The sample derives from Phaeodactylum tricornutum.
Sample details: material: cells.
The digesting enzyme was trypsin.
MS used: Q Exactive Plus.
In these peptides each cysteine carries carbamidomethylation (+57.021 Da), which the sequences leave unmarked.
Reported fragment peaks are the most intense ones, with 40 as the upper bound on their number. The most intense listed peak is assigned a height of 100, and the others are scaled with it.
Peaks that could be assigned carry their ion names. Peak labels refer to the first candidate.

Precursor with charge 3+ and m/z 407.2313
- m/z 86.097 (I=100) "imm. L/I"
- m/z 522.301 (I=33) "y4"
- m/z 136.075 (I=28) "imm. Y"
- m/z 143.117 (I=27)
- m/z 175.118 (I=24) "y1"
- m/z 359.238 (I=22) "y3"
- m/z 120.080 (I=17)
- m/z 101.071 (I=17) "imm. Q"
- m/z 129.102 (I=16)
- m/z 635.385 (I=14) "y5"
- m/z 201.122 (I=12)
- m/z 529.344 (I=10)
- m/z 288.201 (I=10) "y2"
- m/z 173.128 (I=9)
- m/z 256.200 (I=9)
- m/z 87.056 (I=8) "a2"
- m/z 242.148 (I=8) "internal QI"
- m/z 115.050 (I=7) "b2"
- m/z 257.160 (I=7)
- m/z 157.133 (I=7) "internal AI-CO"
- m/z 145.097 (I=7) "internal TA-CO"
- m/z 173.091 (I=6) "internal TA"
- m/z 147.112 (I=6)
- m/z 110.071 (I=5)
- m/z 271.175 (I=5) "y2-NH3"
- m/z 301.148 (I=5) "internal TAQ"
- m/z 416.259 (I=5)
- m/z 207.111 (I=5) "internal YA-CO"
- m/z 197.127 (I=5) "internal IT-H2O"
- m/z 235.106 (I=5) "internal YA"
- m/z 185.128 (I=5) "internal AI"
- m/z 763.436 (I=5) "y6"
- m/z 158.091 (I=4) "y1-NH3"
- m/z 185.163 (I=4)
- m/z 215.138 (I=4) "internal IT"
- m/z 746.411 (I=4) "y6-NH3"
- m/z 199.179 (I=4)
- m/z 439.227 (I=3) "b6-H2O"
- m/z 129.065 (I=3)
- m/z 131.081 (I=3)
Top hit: GGGITAQIYAIR
Chance of being right: 99%
Could also be: n/a
Modifications: none
Formula: C54H90N16O16
Theoretical neutral mass: 1218.6721 Da
Mass error: -0.0 ppm
Species: Phaeodactylum tricornutum